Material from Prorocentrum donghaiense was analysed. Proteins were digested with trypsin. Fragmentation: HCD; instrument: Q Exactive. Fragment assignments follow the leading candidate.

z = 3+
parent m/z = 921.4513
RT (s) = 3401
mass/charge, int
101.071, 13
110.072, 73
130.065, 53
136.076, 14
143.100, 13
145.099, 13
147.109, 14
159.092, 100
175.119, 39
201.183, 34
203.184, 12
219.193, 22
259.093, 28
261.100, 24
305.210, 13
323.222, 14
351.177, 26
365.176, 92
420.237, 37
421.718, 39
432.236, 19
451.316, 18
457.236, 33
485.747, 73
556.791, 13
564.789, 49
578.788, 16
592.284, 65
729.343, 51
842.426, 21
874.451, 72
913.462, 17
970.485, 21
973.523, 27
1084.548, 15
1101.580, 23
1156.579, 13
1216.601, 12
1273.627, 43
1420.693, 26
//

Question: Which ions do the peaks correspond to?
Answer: 175.119 [y1 +R] | 432.236 [y3 +WA] | 874.451 [y8] | 973.523 [y9 +V] | 1101.580 [y10 +Q] | 1216.601 [y11 +D] | 1273.627 [y12 +G] | 1420.693 [y13 +F] | 420.237 [b1 +[iTRAQ8plex]-D] | 592.284 [b3 +GD] | 729.343 [b4 +H] | 365.176 [b4++] | 842.426 [b5 +L] | 421.718 [b5++] | 913.462 [b6 +A] | 457.236 [b6++] | 970.485 [b7 +G] | 485.747 [b7++] | 1156.579 [b8 +W] | 578.788 [b8++] | 1084.548 [y10-NH3] | 101.071 [Q immonium] | 110.072 [H immonium] | 159.092 [W immonium] | 305.210 [whole tag]

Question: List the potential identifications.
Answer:
#1 [iTRAQ8plex]-DGDHLAGWWFGDQVGGTQVWAR, 99%

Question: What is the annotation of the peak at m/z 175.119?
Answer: Peak at m/z 175.119, assigned y1: the last residue (R), charge 1+.